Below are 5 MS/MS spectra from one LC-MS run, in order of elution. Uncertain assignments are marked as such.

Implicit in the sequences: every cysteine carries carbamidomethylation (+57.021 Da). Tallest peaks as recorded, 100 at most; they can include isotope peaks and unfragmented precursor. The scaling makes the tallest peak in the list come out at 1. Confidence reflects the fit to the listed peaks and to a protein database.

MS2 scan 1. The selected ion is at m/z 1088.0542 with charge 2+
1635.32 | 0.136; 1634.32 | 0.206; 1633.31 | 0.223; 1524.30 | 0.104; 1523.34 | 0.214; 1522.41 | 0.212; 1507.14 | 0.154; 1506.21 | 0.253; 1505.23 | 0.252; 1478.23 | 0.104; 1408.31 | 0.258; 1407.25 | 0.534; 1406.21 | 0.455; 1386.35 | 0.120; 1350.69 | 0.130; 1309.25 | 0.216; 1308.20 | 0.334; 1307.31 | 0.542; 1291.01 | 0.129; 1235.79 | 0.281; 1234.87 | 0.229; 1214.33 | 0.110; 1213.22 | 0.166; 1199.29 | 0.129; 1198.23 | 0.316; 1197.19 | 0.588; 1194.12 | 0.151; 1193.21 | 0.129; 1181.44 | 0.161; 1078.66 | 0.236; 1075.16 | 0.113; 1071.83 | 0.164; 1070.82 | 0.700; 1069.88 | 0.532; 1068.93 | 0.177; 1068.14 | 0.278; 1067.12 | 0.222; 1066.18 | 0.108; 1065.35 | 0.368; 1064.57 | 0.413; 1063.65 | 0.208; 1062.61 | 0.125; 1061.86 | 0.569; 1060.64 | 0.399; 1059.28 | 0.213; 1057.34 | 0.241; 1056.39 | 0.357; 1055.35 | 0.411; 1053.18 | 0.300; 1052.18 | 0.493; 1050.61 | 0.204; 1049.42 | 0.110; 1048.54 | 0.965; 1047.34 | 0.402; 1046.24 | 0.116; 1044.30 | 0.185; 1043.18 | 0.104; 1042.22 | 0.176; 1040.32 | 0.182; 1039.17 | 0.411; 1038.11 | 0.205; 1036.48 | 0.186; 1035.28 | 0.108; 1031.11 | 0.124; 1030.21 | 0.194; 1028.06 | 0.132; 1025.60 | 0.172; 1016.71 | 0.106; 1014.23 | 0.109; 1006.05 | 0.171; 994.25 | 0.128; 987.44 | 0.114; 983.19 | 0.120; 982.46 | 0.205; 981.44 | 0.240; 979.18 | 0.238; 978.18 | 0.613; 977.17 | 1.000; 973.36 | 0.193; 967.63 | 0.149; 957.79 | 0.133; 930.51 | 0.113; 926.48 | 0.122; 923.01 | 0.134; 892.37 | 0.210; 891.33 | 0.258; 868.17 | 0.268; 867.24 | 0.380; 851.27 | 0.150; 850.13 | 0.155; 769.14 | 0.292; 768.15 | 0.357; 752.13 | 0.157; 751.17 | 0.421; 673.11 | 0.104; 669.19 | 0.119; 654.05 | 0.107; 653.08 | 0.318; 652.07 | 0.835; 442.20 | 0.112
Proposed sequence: LVNDVGAVVNTDP(+15.99)DVNNYLK
Probability: 0.55
Fragment ions: 1194.12 -> y10+, 1407.25 -> y12+, 669.19 -> b7+, 768.15 -> b8+, 867.24 -> b9+, 1197.19 -> b12+, 1075.16 -> y9-H2O+, 652.07 -> b7-NH3+, 751.17 -> b8-NH3+, 850.13 -> b9-NH3+, 1078.66 -> parent-H2O++, 653.08 -> b7-NH3+ M+1, 752.13 -> b8-NH3+ M+1, 868.17 -> b9+ M+1, 1198.23 -> b12+ M+1

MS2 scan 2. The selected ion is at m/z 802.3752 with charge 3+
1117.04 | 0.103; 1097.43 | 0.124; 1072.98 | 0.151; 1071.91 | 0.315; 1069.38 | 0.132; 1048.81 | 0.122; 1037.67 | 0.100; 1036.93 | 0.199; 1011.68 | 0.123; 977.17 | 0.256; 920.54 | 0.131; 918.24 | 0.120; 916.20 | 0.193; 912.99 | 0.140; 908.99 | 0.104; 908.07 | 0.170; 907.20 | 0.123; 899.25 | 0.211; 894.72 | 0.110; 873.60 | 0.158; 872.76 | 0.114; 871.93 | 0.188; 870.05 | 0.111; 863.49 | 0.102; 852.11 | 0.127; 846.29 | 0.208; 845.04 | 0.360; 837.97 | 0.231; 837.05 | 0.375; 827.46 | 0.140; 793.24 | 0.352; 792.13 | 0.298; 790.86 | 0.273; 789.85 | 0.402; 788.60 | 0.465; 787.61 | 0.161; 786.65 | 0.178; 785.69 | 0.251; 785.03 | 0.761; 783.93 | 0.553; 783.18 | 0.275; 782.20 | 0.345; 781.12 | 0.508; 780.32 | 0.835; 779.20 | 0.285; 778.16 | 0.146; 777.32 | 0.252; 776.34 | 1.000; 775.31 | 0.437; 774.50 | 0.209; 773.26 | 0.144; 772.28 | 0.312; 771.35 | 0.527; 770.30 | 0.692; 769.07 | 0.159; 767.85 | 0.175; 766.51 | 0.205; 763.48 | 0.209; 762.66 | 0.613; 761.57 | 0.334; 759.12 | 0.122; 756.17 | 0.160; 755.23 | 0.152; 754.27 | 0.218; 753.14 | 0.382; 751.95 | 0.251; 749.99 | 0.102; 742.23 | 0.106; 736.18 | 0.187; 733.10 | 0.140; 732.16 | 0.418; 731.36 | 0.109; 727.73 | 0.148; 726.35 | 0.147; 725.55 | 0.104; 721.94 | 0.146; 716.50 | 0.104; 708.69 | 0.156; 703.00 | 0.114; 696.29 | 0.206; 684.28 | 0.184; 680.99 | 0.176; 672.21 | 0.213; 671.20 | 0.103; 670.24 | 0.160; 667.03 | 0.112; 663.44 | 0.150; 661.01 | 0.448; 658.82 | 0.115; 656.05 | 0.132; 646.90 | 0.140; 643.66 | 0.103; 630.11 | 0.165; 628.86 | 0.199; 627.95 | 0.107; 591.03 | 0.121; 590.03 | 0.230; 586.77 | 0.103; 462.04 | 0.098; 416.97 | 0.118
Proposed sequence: QFQM(+15.99)ETEYTVSQAIAAQEASR via the M+1 peak
Probability: 0.80
Fragment ions: 462.04 -> y4+, 590.03 -> y5+, 661.01 -> y6+, 732.16 -> y7+, 845.04 -> y8+, 916.20 -> y9+, 780.32 -> b13++, 837.05 -> b14++, 1071.91 -> b19++, 733.10 -> y7+ M+1

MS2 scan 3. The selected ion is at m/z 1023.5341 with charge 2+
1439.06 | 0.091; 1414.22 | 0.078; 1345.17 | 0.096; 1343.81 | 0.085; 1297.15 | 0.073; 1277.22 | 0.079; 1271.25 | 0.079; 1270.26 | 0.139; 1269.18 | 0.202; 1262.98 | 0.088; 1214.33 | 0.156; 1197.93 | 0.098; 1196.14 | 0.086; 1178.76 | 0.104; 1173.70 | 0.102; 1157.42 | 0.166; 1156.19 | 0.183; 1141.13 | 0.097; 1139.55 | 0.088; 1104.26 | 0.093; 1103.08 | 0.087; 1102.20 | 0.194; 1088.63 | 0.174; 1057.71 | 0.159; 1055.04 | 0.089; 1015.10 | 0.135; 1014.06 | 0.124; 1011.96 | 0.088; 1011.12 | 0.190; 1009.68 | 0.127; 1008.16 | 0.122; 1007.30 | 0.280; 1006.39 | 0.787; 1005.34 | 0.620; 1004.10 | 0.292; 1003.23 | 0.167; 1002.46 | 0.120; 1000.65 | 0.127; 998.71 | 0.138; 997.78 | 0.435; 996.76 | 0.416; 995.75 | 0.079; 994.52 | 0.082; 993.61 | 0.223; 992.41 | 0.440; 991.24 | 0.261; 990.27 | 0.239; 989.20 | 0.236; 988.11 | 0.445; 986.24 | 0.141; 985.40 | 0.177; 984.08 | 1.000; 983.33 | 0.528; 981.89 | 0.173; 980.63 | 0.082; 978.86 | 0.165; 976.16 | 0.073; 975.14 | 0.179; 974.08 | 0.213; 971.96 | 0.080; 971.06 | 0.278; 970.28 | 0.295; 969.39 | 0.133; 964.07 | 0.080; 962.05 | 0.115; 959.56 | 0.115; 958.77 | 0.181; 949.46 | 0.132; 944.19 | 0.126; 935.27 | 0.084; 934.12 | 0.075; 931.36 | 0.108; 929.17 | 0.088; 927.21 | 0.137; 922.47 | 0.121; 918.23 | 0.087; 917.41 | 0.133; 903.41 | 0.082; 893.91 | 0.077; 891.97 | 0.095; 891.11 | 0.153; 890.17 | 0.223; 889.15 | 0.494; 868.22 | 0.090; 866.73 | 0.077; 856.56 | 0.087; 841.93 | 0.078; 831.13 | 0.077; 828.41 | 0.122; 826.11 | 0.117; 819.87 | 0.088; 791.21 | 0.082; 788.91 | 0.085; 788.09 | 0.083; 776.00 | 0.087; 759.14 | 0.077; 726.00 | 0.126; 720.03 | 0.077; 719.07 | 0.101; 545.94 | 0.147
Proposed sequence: no reliable match

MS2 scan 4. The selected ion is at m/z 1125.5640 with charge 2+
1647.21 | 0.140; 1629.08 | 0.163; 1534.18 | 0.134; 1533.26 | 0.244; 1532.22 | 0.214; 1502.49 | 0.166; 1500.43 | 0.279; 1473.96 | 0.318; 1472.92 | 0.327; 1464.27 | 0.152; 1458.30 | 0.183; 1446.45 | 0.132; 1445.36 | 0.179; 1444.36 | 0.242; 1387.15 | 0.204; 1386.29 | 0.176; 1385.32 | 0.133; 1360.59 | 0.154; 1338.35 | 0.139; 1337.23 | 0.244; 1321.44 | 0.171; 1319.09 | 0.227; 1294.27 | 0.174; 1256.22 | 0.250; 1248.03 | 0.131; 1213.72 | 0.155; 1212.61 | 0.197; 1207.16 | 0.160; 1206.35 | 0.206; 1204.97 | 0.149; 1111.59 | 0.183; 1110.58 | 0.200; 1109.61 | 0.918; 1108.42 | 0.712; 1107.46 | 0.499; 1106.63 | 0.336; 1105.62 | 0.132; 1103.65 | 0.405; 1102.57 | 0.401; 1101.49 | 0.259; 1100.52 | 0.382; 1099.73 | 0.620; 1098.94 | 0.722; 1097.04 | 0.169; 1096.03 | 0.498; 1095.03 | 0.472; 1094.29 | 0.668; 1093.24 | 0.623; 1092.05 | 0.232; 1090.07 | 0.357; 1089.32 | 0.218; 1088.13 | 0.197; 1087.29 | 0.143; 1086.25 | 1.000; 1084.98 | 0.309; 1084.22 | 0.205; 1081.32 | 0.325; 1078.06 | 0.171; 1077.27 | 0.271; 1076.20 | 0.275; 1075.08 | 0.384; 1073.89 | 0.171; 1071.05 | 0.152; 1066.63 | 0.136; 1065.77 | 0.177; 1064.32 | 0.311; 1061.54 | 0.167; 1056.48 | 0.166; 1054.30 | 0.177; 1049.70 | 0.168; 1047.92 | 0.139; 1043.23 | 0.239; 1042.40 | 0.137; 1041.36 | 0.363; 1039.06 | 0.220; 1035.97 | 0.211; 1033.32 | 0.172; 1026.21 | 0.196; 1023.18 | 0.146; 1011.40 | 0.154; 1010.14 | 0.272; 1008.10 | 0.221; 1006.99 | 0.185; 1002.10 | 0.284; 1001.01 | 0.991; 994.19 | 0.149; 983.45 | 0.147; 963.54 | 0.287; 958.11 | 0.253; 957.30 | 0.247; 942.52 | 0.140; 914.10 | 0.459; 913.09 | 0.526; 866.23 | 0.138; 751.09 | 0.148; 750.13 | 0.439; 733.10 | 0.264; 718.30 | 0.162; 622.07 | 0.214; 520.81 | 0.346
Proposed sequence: YISGAILFEETLYQTTTDGK
Probability: 0.40
Fragment ions: 520.81 -> y5+, 622.07 -> y6+, 750.13 -> y7+, 913.09 -> y8+, 1026.21 -> y9+, 1256.22 -> y11+, 1385.32 -> y12+, 718.30 -> b7+, 994.19 -> b9+, 1500.43 -> b13+, 733.10 -> y7-NH3+, 1206.35 -> b11-H2O+, 751.09 -> y7+ M+1, 1207.16 -> b11-H2O+ M+1

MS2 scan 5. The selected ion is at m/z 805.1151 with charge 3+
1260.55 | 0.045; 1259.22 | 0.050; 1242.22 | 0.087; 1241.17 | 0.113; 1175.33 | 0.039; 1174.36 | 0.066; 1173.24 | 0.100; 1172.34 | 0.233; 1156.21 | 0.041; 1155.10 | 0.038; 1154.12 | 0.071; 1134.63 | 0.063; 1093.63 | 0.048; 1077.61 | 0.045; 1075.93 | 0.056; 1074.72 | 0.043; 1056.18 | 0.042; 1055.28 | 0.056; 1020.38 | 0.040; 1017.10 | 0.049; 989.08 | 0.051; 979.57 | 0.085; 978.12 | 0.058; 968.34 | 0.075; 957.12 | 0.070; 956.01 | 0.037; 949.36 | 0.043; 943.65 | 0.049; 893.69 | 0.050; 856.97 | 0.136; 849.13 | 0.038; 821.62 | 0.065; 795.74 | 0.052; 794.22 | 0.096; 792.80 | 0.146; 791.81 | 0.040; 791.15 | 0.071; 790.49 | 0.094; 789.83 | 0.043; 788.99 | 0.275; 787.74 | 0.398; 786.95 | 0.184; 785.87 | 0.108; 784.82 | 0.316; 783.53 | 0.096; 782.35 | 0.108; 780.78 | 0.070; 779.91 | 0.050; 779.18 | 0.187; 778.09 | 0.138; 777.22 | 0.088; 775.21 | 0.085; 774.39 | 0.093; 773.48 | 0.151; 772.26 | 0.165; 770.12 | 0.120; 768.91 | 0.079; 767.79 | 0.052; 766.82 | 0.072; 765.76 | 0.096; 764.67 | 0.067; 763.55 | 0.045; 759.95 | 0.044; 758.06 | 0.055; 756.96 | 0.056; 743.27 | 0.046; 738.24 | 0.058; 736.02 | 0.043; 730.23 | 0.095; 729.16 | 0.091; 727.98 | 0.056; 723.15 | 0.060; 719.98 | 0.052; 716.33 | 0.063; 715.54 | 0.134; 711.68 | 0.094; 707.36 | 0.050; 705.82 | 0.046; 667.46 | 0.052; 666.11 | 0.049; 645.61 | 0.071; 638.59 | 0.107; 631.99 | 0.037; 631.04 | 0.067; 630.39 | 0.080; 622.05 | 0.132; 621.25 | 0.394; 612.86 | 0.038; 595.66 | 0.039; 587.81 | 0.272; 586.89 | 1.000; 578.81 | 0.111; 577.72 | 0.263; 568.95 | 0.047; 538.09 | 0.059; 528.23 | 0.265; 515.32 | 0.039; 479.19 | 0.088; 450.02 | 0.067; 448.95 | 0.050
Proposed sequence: (+27.99)-TPSTDVVEVVVSPPYVFLPLVK
Probability: 0.85
Fragment ions: 1172.34 -> y10+, 586.89 -> y10++, 729.16 -> y13++, 779.18 -> y14++, 727.98 -> b7+, 856.97 -> b8+, 956.01 -> b9+, 1055.28 -> b10+, 577.72 -> b11++, 1241.17 -> b12+, 621.25 -> b12++, 979.57 -> b18++, 1056.18 -> b10+ M+1, 1173.24 -> y10+ M+1, 1242.22 -> b12+ M+1

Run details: Peptides were produced with trypsin as the protease. Fragmented using CID. Low-resolution MS/MS; allow 0.5 m/z on fragment masses.